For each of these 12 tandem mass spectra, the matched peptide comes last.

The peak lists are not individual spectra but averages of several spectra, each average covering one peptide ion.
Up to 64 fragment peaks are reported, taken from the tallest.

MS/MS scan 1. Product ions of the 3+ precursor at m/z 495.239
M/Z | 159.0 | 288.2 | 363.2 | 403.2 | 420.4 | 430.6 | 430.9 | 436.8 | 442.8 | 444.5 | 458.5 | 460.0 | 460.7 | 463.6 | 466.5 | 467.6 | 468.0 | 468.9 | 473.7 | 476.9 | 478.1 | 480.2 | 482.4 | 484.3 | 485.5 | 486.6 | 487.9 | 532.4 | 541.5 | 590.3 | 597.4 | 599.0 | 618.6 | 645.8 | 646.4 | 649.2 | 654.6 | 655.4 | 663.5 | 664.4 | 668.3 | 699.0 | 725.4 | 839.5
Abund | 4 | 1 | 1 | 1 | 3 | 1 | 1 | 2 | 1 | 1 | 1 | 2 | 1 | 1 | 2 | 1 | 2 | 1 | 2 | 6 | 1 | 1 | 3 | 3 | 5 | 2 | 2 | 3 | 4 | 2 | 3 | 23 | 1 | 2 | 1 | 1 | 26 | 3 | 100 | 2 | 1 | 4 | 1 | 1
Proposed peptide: SAEDELNGAIEHAK, 0.99
Bonds covered: 8 of 13
Species: Schizosaccharomyces pombe
Labelled peaks: {"159.0": "b2", "420.4": "y8++", "468.0": "y9-H2O++", "476.9": "y9++", "484.3": "y4", "541.5": "y10++", "597.4": "y5", "599.0": "y11++", "654.6": "y12-H2O++", "663.5": "y12++", "699.0": "y13++"}

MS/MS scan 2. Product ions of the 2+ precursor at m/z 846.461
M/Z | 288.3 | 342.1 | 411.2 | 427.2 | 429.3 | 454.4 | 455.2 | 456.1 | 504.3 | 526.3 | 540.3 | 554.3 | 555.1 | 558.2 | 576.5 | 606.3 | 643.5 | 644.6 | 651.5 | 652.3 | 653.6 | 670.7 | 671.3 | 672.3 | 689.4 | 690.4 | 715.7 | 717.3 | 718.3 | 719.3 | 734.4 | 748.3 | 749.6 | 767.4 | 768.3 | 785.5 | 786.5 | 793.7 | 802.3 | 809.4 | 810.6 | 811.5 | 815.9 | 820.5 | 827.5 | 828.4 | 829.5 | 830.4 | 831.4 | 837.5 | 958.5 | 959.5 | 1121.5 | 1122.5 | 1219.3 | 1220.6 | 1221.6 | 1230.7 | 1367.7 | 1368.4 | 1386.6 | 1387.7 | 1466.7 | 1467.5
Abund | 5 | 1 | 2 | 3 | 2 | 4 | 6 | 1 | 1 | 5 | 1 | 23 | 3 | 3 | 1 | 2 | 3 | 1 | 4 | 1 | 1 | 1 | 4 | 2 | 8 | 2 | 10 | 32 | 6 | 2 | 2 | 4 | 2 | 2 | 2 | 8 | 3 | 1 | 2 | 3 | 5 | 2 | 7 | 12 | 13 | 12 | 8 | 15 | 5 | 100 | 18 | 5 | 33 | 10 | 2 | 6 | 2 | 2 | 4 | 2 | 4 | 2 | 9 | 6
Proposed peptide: QPVFVYIPPFSELR, 0.99
Bonds covered: 8 of 13
Species: Schizosaccharomyces pombe
Labelled peaks: {"288.3": "y2", "455.2": "b4-NH3", "456.1": "b4-NH3 isotope", "504.3": "y4", "554.3": "b5-NH3", "717.3": "b6-NH3", "718.3": "b6-NH3 isotope", "734.4": "b6", "748.3": "y6", "827.5": "y7-H2O", "830.4": "b7-NH3", "831.4": "b7-NH3 isotope", "837.5": "p-H2O++", "958.5": "y8", "959.5": "y8 isotope", "1121.5": "y9", "1122.5": "y9 isotope", "1220.6": "y10", "1221.6": "y10 isotope", "1367.7": "y11", "1386.6": "b12-H2O", "1466.7": "y12", "1467.5": "y12 isotope"}

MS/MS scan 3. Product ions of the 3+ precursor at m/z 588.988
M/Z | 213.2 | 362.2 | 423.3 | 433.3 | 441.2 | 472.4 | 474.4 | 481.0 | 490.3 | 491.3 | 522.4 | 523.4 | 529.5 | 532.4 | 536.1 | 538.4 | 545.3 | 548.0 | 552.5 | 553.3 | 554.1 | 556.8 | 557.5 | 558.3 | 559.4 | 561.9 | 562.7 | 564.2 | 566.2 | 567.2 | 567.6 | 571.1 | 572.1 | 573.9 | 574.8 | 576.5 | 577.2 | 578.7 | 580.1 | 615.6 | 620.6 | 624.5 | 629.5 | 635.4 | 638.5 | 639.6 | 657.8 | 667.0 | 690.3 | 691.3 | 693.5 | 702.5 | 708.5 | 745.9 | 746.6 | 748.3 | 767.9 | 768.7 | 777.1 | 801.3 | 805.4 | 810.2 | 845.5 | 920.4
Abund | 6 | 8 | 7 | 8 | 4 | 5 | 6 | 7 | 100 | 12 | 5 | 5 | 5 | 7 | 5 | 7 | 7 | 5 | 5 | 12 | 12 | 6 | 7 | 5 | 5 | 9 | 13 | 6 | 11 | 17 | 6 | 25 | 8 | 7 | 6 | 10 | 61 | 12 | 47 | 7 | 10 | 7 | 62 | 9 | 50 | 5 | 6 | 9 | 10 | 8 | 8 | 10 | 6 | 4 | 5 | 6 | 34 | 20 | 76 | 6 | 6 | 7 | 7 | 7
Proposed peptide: IVTAHIPIDDTVGASQK, 0.99
Bonds covered: 10 of 16
Species: Schizosaccharomyces pombe
Labelled peaks: {"213.2": "b2", "362.2": "y3", "423.3": "b8++", "433.3": "y4", "481.0": "b9++", "490.3": "y5", "491.3": "y5 isotope", "522.4": "b5", "538.4": "b10++", "566.2": "y11++", "580.1": "b11-H2O++", "629.5": "b12-H2O++", "635.4": "b6", "638.5": "b12++", "667.0": "b13++", "690.3": "y7", "702.5": "b14++", "745.9": "b15++", "767.9": "y15-H2O++", "777.1": "y15++", "805.4": "y8", "845.5": "b8", "920.4": "y9"}

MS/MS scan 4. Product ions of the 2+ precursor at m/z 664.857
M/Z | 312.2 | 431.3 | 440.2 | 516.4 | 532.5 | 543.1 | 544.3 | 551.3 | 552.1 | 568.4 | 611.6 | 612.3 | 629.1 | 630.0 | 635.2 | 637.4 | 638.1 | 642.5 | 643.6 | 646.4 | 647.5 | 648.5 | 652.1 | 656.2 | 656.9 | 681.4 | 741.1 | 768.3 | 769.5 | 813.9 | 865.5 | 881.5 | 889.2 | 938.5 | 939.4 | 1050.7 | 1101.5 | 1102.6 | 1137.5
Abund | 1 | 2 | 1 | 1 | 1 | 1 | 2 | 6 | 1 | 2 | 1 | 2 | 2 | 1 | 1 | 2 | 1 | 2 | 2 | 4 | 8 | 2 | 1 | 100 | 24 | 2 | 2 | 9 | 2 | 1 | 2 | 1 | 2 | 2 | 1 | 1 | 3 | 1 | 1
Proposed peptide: QVYGISLQQHR, 0.99
Bonds covered: 4 of 10
Species: Schizosaccharomyces pombe
Labelled peaks: {"568.4": "y4", "656.2": "p-H2O++", "768.3": "y6", "938.5": "y8", "939.4": "y8 isotope", "1101.5": "y9", "1102.6": "y9 isotope"}

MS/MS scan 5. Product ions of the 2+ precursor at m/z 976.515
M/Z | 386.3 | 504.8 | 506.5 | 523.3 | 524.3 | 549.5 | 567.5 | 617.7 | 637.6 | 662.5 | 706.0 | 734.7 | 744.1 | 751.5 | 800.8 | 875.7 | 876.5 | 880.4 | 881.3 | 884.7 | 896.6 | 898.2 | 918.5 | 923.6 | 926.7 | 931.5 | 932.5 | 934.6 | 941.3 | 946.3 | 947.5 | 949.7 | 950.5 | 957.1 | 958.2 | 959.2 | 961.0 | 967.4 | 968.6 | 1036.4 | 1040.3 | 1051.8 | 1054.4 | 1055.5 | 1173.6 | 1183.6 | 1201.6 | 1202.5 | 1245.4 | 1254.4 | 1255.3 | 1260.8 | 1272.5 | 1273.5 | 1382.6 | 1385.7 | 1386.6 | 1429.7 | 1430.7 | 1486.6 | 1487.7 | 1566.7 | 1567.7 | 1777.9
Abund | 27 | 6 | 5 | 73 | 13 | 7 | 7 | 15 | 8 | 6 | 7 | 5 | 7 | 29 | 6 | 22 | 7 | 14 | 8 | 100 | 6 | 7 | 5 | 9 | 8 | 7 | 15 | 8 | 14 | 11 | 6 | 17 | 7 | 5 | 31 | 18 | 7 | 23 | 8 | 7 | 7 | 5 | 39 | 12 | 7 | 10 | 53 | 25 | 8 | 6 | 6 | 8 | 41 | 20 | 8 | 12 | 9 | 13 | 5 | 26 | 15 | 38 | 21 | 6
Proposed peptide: LAPAITLAFSSELDHPNR, 0.99
Bonds covered: 9 of 17
Species: Schizosaccharomyces pombe
Labelled peaks: {"386.3": "y3", "523.3": "y4", "524.3": "y4 isotope", "567.5": "b6", "662.5": "b7-H2O", "744.1": "y13++", "751.5": "b8 or y6", "875.7": "y16-H2O++", "880.4": "y7", "881.3": "y7 isotope", "884.7": "y16++", "1036.4": "y9-H2O", "1054.4": "y9", "1055.5": "y9 isotope", "1173.6": "a12", "1183.6": "b12-H2O or y10-H2O", "1201.6": "y10 or b12", "1254.4": "y11-H2O", "1272.5": "y11", "1273.5": "y11 isotope", "1385.7": "y12", "1386.6": "y12 isotope", "1429.7": "b14", "1430.7": "b14 isotope", "1486.6": "y13", "1487.7": "y13 isotope", "1566.7": "b15", "1567.7": "b15 isotope", "1777.9": "b17"}

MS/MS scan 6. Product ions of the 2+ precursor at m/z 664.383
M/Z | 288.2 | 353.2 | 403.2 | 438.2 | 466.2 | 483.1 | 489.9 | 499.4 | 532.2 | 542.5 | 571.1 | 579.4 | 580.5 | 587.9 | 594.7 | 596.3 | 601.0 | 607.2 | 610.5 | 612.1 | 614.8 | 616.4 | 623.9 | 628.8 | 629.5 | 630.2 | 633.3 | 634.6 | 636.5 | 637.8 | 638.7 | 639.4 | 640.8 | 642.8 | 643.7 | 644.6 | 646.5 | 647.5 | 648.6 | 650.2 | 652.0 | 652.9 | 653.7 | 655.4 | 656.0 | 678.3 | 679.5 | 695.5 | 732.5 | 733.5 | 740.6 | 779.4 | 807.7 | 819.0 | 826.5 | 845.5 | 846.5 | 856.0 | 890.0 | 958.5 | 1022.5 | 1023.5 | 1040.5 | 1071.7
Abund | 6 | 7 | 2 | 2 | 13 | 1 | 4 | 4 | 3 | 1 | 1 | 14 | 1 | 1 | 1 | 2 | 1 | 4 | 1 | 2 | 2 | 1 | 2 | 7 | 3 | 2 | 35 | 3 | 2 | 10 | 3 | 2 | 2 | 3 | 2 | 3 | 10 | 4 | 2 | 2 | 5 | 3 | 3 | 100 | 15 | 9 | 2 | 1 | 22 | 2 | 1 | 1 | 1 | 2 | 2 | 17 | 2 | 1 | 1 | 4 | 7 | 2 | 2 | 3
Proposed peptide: QQLLLVTEDLR, 0.99
Bonds covered: 7 of 10
Species: Schizosaccharomyces pombe
Labelled peaks: {"288.2": "y2", "353.2": "b3-NH3", "466.2": "b4-NH3", "532.2": "y4", "579.4": "b5-NH3", "580.5": "b5-NH3 isotope", "633.3": "y5", "655.4": "p-H2O++", "678.3": "b6-NH3", "732.5": "y6", "733.5": "y6 isotope", "845.5": "y7", "846.5": "y7 isotope", "958.5": "y8", "1022.5": "b9-H2O", "1071.7": "y9"}

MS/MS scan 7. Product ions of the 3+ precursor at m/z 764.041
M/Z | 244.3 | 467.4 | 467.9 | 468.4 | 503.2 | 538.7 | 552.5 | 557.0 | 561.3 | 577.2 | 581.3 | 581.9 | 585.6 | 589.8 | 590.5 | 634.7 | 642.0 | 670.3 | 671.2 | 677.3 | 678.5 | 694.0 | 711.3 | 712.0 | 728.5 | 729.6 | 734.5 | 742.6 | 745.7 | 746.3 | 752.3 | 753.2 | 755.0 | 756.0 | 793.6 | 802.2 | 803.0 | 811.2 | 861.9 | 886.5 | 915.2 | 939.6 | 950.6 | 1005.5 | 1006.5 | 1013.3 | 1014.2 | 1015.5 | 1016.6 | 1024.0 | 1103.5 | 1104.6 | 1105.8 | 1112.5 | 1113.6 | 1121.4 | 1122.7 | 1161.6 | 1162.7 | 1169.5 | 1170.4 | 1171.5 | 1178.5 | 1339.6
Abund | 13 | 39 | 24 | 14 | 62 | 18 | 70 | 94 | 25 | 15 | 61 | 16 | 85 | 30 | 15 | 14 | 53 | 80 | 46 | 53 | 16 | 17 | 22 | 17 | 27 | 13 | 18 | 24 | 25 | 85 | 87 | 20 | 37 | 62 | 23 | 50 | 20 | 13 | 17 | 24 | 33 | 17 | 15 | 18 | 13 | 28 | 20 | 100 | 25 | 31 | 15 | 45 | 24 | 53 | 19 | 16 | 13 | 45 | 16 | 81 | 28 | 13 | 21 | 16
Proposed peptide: QHFRPIGDAVGPESEPEAEPK, 0.99
Bonds covered: 12 of 20
Species: Schizosaccharomyces pombe
Labelled peaks: {"244.3": "y2", "557.0": "y10++", "561.3": "b10++", "585.6": "y11++", "589.8": "b11++", "634.7": "y12++", "670.3": "y6", "671.2": "y6 isotope", "694.0": "b13-H2O++", "746.3": "b14++", "811.2": "b15++", "861.9": "y17++", "886.5": "y8", "939.6": "y18++", "950.6": "b18-H2O++", "1005.5": "b9-NH3", "1006.5": "b9-NH3 isotope", "1013.3": "y19++", "1015.5": "y9", "1016.6": "y9 isotope", "1024.0": "b19++", "1112.5": "y10", "1113.6": "y10 isotope", "1121.4": "b10", "1169.5": "y11", "1170.4": "y11 isotope", "1178.5": "b11", "1339.6": "y13"}

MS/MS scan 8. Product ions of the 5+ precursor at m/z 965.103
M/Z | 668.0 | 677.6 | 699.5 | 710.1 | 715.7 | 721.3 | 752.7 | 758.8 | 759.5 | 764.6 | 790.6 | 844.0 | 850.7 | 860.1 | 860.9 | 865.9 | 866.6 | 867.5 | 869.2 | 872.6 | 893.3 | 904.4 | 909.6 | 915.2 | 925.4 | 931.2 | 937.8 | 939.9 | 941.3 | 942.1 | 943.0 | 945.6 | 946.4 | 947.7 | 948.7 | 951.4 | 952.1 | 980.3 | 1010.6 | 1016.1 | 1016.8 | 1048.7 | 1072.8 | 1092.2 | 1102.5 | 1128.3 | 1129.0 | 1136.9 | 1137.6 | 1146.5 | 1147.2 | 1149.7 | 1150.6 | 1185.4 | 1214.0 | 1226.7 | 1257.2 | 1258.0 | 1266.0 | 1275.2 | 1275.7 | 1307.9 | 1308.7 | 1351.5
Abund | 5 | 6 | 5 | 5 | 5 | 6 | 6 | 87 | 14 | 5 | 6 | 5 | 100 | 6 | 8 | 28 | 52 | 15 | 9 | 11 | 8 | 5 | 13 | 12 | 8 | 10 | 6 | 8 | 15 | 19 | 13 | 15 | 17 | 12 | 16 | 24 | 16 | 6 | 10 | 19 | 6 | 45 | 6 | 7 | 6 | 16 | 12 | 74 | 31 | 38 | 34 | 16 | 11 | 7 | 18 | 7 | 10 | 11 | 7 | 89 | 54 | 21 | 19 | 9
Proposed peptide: Q[Gln->pyro-Glu]AILQHKPVYIEIPTNMANQPC[Carbamidomethyl]PVPGPISAVISPEISDKESLEK, 0.90
Bonds covered: 10 of 43
Species: Schizosaccharomyces pombe
Labelled peaks: {"850.7": "y24+++", "866.6": "y16++", "893.3": "y25+++", "909.6": "b24+++", "915.2": "b16++", "942.1": "b25+++", "1016.1": "b18++", "1048.7": "y9", "1136.9": "b20++", "1146.5": "y22++", "1226.7": "y23++", "1275.2": "y24++"}

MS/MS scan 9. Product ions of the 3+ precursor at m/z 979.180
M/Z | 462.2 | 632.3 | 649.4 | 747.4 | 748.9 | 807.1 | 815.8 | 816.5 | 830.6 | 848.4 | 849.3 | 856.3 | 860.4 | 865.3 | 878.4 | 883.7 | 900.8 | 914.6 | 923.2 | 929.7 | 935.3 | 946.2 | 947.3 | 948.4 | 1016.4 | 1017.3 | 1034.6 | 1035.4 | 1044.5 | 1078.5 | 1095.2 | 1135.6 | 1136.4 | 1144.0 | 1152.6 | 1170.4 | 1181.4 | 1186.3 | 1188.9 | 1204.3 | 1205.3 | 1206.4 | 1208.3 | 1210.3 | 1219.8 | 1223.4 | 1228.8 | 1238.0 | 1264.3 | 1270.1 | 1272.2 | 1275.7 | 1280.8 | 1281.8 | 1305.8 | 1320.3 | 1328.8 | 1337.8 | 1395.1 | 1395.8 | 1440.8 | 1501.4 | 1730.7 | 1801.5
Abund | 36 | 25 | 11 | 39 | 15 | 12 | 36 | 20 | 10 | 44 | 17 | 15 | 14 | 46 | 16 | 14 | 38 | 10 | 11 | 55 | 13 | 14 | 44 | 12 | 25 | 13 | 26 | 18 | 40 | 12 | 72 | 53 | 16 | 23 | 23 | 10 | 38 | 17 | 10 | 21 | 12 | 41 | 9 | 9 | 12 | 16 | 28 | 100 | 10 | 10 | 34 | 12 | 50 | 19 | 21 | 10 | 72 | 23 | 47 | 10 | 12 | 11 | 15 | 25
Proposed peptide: IM[Oxidation]IFGAGTAGVGIANQIVAGMVTDGLSLDK, 0.99
Bonds covered: 19 of 29
Species: Schizosaccharomyces pombe
Labelled peaks: {"462.2": "y4", "632.3": "y6", "649.4": "b6", "747.4": "y7", "807.1": "b17-H2O++ or b8", "815.8": "b17++", "848.4": "y8", "849.3": "y8 isotope", "860.4": "b9-H2O", "865.3": "b18++", "878.4": "b9", "900.8": "b19++", "923.2": "y18++", "929.7": "b20++", "935.3": "b10", "947.3": "y9", "948.4": "y9 isotope", "1016.4": "b11-H2O", "1017.3": "b11-H2O isotope", "1034.6": "b11", "1035.4": "b11 isotope", "1044.5": "b22++", "1078.5": "y10", "1095.2": "b23++", "1135.6": "y11", "1136.4": "y11 isotope", "1144.0": "y24++ or b24-H2O++", "1152.6": "b24++", "1181.4": "b25++", "1206.4": "y12", "1208.3": "y26++", "1228.8": "b26-H2O++", "1238.0": "b26++", "1272.2": "b27-H2O++", "1275.7": "b14", "1305.8": "y13", "1328.8": "b28-H2O++", "1337.8": "b28++", "1395.1": "b29++"}

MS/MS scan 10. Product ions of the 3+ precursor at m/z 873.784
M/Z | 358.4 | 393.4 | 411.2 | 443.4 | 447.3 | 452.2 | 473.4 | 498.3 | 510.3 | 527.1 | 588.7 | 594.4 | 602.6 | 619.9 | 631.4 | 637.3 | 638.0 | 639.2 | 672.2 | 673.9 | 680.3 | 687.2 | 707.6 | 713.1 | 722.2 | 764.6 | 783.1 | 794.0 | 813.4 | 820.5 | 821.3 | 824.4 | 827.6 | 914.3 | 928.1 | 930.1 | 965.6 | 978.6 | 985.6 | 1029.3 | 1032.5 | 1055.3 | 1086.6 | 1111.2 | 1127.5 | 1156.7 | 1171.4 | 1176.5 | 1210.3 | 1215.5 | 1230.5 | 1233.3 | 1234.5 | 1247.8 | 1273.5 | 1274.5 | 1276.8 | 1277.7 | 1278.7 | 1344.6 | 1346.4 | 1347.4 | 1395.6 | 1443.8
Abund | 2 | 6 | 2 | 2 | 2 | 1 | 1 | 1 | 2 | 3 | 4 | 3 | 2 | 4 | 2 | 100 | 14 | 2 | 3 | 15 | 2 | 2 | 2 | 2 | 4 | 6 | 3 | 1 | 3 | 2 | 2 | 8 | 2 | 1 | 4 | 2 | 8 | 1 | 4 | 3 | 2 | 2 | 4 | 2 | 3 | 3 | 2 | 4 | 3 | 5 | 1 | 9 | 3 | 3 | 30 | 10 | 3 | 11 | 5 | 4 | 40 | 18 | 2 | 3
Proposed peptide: MAAADLVEEVFGIPPTDVGIFSVNK, 0.99
Bonds covered: 6 of 24
Species: Schizosaccharomyces pombe
Labelled peaks: {"447.3": "y4", "594.4": "y5", "637.3": "y12++", "672.2": "b7", "673.9": "b13++", "965.6": "y18-H2O++", "1029.3": "b10", "1215.5": "b12-H2O", "1233.3": "b12", "1234.5": "b12 isotope", "1273.5": "y12", "1274.5": "y12 isotope", "1346.4": "b13", "1347.4": "b13 isotope"}

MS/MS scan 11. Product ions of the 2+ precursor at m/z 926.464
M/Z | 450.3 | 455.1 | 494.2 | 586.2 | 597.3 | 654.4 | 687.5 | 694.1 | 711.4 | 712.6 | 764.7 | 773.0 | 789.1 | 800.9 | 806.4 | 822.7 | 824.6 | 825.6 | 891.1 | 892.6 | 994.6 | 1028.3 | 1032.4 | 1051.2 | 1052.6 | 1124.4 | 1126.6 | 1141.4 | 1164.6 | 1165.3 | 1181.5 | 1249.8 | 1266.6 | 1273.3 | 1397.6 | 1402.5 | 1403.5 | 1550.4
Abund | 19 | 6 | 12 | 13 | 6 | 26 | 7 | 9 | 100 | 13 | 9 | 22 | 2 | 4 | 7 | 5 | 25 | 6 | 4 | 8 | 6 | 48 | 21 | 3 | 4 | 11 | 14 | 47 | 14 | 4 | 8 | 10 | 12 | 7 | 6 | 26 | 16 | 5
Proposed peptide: Q[Gln->pyro-Glu]PVFMTNNLIGGFFQR, 0.99
Bonds covered: 10 of 15
Species: Schizosaccharomyces pombe
Labelled peaks: {"450.3": "y3", "455.1": "b4", "586.2": "b5", "597.3": "y4", "654.4": "y5", "687.5": "b6", "711.4": "y6", "712.6": "y6 isotope", "773.0": "y13++", "806.4": "y7-H2O", "822.7": "y14++", "824.6": "y7", "825.6": "y7 isotope", "1028.3": "b9", "1124.4": "b10-NH3", "1141.4": "b10", "1181.5": "b11-NH3", "1266.6": "y11", "1397.6": "y12", "1402.5": "b13", "1403.5": "b13 isotope"}

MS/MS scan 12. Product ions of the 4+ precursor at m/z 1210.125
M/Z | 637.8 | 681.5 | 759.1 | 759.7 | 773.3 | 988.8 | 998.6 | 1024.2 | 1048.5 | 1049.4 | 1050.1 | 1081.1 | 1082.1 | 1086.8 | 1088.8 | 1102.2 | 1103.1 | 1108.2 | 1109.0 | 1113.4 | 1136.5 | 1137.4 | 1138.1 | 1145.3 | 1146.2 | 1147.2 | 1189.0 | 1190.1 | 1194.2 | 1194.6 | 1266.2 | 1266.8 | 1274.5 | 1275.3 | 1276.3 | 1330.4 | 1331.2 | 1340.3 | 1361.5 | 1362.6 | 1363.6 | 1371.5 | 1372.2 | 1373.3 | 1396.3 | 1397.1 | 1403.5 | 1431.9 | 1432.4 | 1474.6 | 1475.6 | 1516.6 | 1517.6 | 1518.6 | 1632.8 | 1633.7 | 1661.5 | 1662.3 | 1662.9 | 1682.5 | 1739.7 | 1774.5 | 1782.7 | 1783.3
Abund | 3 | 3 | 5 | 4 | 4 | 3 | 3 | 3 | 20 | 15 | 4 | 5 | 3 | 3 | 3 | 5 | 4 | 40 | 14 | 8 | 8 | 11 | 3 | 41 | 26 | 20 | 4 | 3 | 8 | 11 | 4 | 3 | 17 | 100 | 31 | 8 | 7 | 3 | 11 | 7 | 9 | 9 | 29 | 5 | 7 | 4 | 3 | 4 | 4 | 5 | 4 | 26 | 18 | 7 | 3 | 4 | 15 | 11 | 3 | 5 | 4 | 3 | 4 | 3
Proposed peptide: Q[Gln->pyro-Glu]AILQHKPVYIEIPTNM[Oxidation]ANQPC[Carbamidomethyl]PVPGPISAVISPEISDKESLEK, 0.90
Bonds covered: 11 of 43
Species: Schizosaccharomyces pombe
Labelled peaks: {"1048.5": "y9", "1049.4": "y9 isotope", "1081.1": "b19++", "1108.2": "y31+++", "1137.4": "y22-H2O++", "1145.3": "b20++", "1274.5": "y11 or b11", "1275.3": "y24++", "1361.5": "y12", "1362.6": "y12 isotope", "1371.5": "b24++", "1396.3": "y26++", "1403.5": "b12", "1431.9": "y27++", "1474.6": "y13", "1475.6": "y13 isotope", "1516.6": "b13", "1517.6": "b13 isotope", "1632.8": "b30++", "1661.5": "y31++", "1682.5": "b31++"}

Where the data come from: Sample from Schizosaccharomyces pombe. Spectra were acquired by CID fragmentation. The fragment scans are low resolution (about ±0.5 m/z).